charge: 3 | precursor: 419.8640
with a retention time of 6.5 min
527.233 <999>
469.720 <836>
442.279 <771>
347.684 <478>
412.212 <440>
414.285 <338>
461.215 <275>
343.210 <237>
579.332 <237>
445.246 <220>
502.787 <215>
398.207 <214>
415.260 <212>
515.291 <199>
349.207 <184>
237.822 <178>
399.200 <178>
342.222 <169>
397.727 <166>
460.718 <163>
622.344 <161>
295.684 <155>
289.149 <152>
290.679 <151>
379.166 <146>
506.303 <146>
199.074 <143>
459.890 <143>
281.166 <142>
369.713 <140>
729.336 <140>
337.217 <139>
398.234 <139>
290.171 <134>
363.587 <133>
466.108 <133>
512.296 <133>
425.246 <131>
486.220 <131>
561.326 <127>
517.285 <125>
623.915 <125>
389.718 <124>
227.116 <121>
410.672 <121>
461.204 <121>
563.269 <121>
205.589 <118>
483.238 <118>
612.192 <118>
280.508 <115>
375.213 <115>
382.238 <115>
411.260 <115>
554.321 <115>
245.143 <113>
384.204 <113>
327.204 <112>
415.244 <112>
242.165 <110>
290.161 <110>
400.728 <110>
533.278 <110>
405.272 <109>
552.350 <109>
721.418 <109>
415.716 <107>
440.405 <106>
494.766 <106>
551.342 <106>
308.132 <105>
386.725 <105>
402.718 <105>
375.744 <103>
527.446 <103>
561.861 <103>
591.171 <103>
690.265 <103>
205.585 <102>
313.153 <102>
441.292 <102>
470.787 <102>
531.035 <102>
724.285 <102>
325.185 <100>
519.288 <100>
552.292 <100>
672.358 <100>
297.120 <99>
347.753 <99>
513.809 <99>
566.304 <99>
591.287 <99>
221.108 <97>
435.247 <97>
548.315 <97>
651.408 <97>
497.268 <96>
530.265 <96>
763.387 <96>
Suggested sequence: RVSVHDEDDVS [very strong, 98%]
Modified residues: none
Formula: C50H80N16O22
Mass error: +5.4 ppm
Bonds covered: 7 of 10
Stretches of unproven order: R1-S3, V10-S11
Labelled peaks: b5-H2O^2 (281.17) | b5^2 (290.17) | b3 (343.21) | b6^2 (347.68) | b7^2 (412.21) | a4 (414.29) | b4-NH3 (425.25) | b4 (442.28) | b8-H2O^2 (460.72) | b8-NH3^2 (461.20) | b8^2 (469.72) | b9^2 (527.23) | a5 (551.34) | b5-H2O (561.33) | b5 (579.33)

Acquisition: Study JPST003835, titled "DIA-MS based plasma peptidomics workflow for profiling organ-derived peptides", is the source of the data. The material is from Mus musculus. The sample: material: pancreas; extract: endogenous peptide extract. Enzyme: none (no digestion step). Instrument = timsTOF HT.